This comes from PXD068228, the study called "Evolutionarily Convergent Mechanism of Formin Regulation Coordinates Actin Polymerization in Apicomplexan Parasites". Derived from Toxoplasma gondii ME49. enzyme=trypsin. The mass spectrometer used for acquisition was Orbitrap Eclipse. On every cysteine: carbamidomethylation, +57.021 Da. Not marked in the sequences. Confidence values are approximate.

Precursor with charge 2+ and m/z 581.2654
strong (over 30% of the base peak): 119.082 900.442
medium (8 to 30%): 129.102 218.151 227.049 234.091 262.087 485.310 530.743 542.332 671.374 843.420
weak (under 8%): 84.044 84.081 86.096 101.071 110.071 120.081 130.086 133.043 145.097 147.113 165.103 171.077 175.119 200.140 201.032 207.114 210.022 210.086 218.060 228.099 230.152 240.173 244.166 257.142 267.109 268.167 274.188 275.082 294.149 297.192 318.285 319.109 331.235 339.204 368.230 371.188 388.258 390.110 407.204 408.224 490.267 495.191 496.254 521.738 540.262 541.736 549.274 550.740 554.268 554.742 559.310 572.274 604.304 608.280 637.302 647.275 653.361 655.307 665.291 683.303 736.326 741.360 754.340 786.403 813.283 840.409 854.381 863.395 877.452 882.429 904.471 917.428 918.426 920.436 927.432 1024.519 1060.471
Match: TCGGDEGPGIAK - 0.99
Modified residues: only the fixed ones | Elemental formula: C46H76N14O19S | Calculated monoisotopic mass: 1160.5132 Da | Share of listed intensity explained: 60% | Backbone bonds with an ion: 11 of 11 | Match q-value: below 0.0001 | Source protein: Cysteine repeat modular protein B (TGRH88_015880, A0A7J6KC99) | Protein positions: 2962-2973 | Species: Toxoplasma gondii | Order taken from the database: none
Fragment ions:
- immonium E-H2O, 84.044
- immonium K-NH3, 84.081
- immonium L/I, 86.096
- y1-H2O, 129.102
- y1-NH3, 130.086
- immonium C(cam), 133.043
- y1, 147.113
- y2-H2O, 200.140
- internal-CG, 218.060
- y2, 218.151
- a2, 234.091
- b2, 262.087
- internal-PGI, 268.167
- internal-CGG, 275.082
- b3, 319.109
- y3, 331.235
- internal-PGIA, 339.204
- y4, 388.258
- internal-CGGD, 390.110
- y5, 485.310
- y11-H2O^2, 521.738
- y11^2, 530.743
- y6, 542.332
- y7-H2O, 653.361
- y7, 671.374
- y8, 786.403
- b9-H2O, 813.283
- y9, 843.420
- y10-H2O, 882.429
- y10, 900.442
- y11, 1060.471